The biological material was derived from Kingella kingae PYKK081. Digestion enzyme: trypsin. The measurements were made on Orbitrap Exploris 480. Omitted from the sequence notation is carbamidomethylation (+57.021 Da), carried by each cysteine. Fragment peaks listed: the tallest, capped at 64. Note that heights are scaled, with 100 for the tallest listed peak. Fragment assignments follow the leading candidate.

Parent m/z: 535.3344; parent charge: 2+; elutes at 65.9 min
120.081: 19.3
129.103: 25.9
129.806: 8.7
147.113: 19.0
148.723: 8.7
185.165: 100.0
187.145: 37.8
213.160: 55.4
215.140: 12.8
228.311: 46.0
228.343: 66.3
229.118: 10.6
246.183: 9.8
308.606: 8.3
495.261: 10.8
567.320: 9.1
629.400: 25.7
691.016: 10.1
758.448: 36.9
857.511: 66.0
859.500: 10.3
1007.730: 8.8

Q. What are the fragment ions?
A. {"y1-H2O": 129.103, "y1": 147.113, "a2": 185.165, "b2": 213.160, "internal-VE": 229.118, "y2": 246.183, "y6": 629.400, "y7": 758.448, "y8": 857.511}

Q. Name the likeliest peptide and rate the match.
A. VIVEGINVVK
Certainty: 0.99
Other candidates: n/a

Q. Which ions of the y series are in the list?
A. y1, y2, y6, y7 and y8.